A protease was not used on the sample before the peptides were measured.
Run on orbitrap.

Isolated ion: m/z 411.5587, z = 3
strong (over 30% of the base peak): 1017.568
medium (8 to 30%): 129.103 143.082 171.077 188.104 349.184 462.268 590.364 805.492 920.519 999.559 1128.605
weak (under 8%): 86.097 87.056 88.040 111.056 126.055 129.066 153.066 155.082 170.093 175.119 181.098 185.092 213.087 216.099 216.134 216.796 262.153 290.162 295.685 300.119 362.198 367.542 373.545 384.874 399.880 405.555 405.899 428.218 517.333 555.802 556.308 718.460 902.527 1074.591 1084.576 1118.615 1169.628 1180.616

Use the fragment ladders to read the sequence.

Precursor: m/z 411.5587; charge: 3+; neutral mass: 1231.654 Da.

y ladder (C-terminus first), start = water + proton (19.018):
y1 175.119: +156.101 = R
y2 262.153: +87.034 = S
y3 349.184: +87.031 = S
y4 462.268: +113.084 = L/I
y5 590.364: +128.096 = K
y6 718.460: +128.096 = K
y7 805.492: +87.032 = S
y8 920.519: +115.027 = D
y9 1017.568: +97.049 = P
y10 1118.615: +101.047 = T
Step from the last y ion to MH+: 114.05 = N

The matched sequence, NTPDSKKISSR, has a theoretical mass of 1231.652 Da. Telling L from I takes more than these masses.

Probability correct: 99%
Fragment ions: 1017.568: y9 | 805.492: y7 | 920.519: y8 | 462.268: y4 | 188.104: a2 | 349.184: y3 | 590.364: y5 | 999.559: y9-H2O | 216.099: b2 | 1118.615: y10 | 405.555: prec-H2O^3+ | 86.097: imm(L/I) | 175.119: y1 | 213.087: internal PD | 87.056: a1 | 216.134: internal SK | 718.460: y6 | 88.040: imm(D) | 300.119: internal PDS | 295.685: y5^2+ | 556.308: internal PDSKK | 185.092: internal PD-CO | 428.218: internal PDSK | 373.545: y10^3+ | 262.153: y2